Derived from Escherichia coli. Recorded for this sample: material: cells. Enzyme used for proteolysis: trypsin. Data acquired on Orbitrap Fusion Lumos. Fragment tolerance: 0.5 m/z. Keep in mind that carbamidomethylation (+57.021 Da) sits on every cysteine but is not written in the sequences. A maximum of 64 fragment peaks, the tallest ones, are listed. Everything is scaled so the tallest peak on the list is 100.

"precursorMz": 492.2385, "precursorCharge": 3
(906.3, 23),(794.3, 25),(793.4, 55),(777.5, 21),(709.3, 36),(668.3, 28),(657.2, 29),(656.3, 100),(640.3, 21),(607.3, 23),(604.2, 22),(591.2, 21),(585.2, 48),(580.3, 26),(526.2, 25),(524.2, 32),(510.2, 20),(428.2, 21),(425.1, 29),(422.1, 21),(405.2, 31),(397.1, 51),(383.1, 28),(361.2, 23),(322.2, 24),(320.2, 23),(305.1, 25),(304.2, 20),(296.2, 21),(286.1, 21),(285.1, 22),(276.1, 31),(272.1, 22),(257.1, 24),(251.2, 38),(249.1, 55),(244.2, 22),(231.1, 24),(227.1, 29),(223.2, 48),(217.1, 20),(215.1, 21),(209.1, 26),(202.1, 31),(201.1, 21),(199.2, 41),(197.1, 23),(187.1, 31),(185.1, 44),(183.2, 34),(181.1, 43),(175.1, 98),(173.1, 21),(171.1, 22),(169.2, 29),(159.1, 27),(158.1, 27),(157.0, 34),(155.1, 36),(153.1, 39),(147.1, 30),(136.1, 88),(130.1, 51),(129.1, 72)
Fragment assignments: imm Y at 136.1, a1 at 153.1, y1 at 175.1, b1 at 181.1, b3^2 at 183.2, y2-H2O at 244.2, b5^2 at 285.1, y6^2 at 397.1, b4 at 422.1, y3 at 425.1, b9^2 at 526.2, y4 at 585.2, y10^2 at 591.2, b10^2 at 607.3, y5 at 656.3, y5 isotope at 657.2, y6 at 793.4, y6 isotope at 794.3, y7 at 906.3
Candidate: [Carbamyl]-HLAGFIHACYSR, probability 65%
Neutral mass: 1473.694 Da